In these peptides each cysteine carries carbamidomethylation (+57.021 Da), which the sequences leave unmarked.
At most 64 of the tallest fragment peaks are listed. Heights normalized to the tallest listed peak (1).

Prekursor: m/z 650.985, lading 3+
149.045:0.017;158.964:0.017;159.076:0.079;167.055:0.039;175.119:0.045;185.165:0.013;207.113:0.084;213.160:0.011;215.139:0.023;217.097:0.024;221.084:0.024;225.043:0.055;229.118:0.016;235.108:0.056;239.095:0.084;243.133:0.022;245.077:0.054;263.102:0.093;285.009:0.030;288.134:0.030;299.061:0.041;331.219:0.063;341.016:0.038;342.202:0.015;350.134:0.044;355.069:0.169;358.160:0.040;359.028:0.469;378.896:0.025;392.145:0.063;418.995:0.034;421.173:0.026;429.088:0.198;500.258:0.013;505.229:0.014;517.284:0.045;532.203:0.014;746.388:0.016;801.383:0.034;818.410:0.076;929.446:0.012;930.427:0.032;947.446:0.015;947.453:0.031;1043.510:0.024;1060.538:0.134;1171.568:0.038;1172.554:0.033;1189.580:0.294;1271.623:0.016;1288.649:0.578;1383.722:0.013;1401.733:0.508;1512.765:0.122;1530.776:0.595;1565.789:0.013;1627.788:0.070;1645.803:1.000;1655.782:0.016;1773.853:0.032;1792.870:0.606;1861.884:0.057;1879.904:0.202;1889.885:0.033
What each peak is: 175.119 -> y_1 +R; 331.219 -> y_2 +R; 517.284 -> y_4 +GE; 818.410 -> y_7 +TAE; 947.453 -> y_8 +E; 1060.538 -> y_9 +I; 1189.580 -> y_10 +E; 1288.649 -> y_11 +V; 1401.733 -> y_12 +L; 1530.776 -> y_13 +E; 1645.803 -> y_14 +D; 1792.870 -> y_15 +F; 1879.904 -> y_16 +S; 159.076 -> b_2 +AS; 421.173 -> b_4 +FD; 500.258 -> y_4-NH3; 801.383 -> y_7-NH3; 929.446 -> y_8-H2O; 930.427 -> y_8-NH3; 1043.510 -> y_9-NH3; 1171.568 -> y_10-H2O; 1172.554 -> y_10-NH3; 1271.623 -> y_11-NH3; 1383.722 -> y_12-H2O; 1512.765 -> y_13-H2O; 1627.788 -> y_14-H2O; 1861.884 -> y_16-H2O; 288.134 -> b_3-H2O; 532.203 -> b_5-H2O; 185.165 -> internal-LV-CO; 207.113 -> internal-SF-CO; 213.160 -> internal-LV; 215.139 -> internal-EL-CO; 217.097 -> internal-SF-H2O; 229.118 -> internal-VE; 235.108 -> internal-SF; 243.133 -> internal-EL; 245.077 -> internal-DE; 263.102 -> internal-FD; 342.202 -> internal-ELV; 350.134 -> internal-SFD; 358.160 -> internal-DEL; 392.145 -> internal-FDE; 505.229 -> internal-FDEL
Peptide candidates:
- ASFDELVEIETAEGERR (0.99)
Modifications: none
Calculated monoisotopic mass: 1949.9330 Da
Matched intensity: 80%
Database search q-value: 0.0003
Source protein: A-type ATP synthase subunit B (atpB, A0A060HSU8)
Location: 29-45
Neutral mass: 1949.933 Da
Order not shown by the fragments: T11-E13, G14-E15

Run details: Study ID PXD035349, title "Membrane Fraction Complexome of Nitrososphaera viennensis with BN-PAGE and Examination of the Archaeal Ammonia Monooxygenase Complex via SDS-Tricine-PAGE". Sample species: Nitrososphaera viennensis EN76. The study characterises the membrane protein complexes of the ammonia-oxidizing archaeon Nitrososphaera viennensis to determine the subunit composition of the ammonia monooxygenase (AMO) complex. Membrane proteins from bioreactor-grown cells were separated by blue native PAGE, and gel bands were analysed by proteomics. The main AMO band was further resolved by SDS-Tricine-PAGE, and an AmoC band was digested with trypsin, chymotrypsin or GluC to distinguish AmoC homologs. Conditions of this sample: strain: EN76; material: membrane fraction; medium: freshwater medium with ammonium chloride and pyruvate; setting: continuous bioreactor culture; extract: n-dodecyl-beta-D-maltoside solubilised membrane proteins, gel bands. The enzyme used for digestion was trypsin. Spectrometer: Q Exactive HF. Note that fragments of known charge are reported as if singly charged.